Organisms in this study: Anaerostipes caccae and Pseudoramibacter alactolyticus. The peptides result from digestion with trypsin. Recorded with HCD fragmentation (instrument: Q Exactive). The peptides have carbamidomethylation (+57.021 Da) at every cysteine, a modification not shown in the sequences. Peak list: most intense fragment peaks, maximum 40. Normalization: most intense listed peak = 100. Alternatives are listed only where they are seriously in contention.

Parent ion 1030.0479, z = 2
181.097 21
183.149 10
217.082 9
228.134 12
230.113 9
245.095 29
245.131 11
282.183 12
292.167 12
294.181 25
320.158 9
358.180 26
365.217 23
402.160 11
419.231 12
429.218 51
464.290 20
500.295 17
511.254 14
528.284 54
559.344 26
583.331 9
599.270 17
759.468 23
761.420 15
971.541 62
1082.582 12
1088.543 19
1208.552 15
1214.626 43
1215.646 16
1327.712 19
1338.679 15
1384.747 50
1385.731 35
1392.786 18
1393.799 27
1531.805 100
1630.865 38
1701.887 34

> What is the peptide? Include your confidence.
M[+15.9949]PLAVFGLNEPDSIADLLK (99%)

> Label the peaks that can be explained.
559.344 = y5, 759.468 = y7, 971.541 = y9, 1214.626 = y11, 1327.712 = y12, 1384.747 = y13, 1531.805 = y14, 1630.865 = y15, 1701.887 = y16, 245.095 = b2, 358.180 = b3, 429.218 = b4, 528.284 = b5, 1088.543 = b10, 1082.582 = y10-H2O, 181.097 = b2-CH4SO, 294.181 = b3-CH4SO, 365.217 = b4-CH4SO, 464.290 = b5-CH4SO, 228.134 = internal-LN, 282.183 = internal-PLA, 599.270 = internal-PDSIAD

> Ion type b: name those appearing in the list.
b2, b3, b4, b5 and b10.

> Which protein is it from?
Uridylate kinase (pyrH, B0MD61, Anaerostipes caccae), residues 211 to 229.